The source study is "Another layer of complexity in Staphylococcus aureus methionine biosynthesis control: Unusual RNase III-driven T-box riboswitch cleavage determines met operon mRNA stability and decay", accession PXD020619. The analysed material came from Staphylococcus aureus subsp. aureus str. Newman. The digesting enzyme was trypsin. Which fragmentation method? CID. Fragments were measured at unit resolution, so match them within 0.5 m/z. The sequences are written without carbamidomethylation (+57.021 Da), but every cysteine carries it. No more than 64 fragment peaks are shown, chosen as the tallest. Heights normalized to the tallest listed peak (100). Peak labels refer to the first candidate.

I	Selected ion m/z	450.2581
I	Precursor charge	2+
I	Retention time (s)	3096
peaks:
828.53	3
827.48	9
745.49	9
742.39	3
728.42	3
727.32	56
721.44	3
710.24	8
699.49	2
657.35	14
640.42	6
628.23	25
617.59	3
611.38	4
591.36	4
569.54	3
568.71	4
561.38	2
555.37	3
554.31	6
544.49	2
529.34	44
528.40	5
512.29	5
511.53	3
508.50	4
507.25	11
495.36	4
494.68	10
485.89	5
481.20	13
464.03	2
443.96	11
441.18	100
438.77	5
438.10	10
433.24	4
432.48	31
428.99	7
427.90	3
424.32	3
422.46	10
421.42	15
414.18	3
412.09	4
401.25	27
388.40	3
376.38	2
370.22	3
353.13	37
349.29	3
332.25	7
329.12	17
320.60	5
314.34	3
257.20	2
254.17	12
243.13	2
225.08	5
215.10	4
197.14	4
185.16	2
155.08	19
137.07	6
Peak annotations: {"155.08": "y1", "254.17": "y2", "401.25": "y3", "529.34": "y4", "657.35": "y5", "329.12": "y5²⁺", "243.13": "b2", "745.49": "b6", "137.07": "y1-H2O", "512.29": "y4-NH3", "640.42": "y5-NH3", "225.08": "b2-H2O", "353.13": "b3-H2O", "481.20": "b4-H2O", "628.23": "b5-H2O", "727.32": "b6-H2O", "215.10": "a2", "441.18": "p-H2O²⁺"}
Peptide call: ELQQFVK[Label:13C(6)15N(2)]
Match probability: 99%
Modifications: a heavy SILAC label on K7
Precursor error: +1.4 ppm
Bonds covered: 5 of 6
Protein: Putative long chain fatty acid-CoA ligase VraA (NWMN_2506, A0A0H3KAL4)
Position in protein: 486-492
Organism: Staphylococcus aureus